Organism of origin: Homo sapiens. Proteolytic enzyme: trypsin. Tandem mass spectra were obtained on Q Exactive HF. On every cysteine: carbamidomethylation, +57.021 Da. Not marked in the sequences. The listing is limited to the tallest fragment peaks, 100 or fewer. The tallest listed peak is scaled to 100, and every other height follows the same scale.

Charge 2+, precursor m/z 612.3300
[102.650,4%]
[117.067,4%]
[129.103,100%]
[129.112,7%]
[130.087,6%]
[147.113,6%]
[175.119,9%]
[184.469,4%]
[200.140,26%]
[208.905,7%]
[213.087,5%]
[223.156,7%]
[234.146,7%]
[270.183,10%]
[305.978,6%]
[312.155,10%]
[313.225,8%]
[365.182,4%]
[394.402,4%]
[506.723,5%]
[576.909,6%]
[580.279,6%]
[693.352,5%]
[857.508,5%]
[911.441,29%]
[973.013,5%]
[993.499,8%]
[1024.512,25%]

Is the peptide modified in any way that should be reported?
No, none to report.

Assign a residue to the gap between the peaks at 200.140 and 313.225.
Peak-to-peak difference 113.085; matches leucine or isoleucine (L/I), residue mass 113.084.

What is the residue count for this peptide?
11 amino acid residues.

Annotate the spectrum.
147.113 = y1 +K, 234.146 = y2 +S, 365.182 = y3 +M, 580.279 = y5 +NT, 693.352 = y6 +I, 911.441 = y8 +SM, 1024.512 = y9 +L, 200.140 = b2 +AK, 313.225 = b3 +L, 129.103 = y1-18, 130.087 = y1-17

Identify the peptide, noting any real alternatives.
AKLSMINTMSK, very high, 99%